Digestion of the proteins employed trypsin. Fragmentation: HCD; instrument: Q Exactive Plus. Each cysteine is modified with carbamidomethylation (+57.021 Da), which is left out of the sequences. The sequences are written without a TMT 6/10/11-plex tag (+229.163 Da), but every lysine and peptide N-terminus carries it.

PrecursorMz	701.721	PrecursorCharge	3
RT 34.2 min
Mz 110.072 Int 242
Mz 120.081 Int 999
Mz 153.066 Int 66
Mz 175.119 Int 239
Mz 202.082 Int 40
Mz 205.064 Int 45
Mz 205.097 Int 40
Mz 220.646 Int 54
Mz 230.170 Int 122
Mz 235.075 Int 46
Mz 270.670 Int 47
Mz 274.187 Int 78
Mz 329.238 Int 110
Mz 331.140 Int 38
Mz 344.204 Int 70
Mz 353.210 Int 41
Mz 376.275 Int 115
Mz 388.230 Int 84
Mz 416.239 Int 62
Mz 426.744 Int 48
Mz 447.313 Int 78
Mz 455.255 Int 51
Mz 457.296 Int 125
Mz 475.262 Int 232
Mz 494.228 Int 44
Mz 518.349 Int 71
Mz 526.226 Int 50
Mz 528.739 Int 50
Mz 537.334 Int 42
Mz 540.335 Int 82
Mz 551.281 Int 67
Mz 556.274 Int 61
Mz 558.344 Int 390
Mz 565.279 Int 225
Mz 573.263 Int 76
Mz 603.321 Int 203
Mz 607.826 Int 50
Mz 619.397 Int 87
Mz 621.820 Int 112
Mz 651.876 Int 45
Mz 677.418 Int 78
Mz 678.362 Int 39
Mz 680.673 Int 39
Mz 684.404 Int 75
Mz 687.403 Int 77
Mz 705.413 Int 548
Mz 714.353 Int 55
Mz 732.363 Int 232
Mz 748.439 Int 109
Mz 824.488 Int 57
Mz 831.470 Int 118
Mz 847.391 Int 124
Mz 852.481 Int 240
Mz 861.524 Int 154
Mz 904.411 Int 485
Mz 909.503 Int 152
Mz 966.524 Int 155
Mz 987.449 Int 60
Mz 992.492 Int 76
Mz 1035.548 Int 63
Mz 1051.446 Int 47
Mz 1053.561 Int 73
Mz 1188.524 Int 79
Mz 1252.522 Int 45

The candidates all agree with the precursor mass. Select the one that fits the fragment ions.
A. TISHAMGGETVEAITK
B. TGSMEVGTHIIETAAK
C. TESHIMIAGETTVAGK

B = TGSMEVGTHIIETAAK.

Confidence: confident, 99%
Peak assignments: 110.072 = imm H | 230.170 = intact tag | 376.275 = y1 | 447.313 = y2 | 518.349 = y3 | 556.274 = b9-18^2 | 565.279 = b9^2 | 619.397 = y4 | 621.820 = b10^2 | 678.362 = b11^2 | 748.439 = y5 | 861.524 = y6 | 992.492 = b8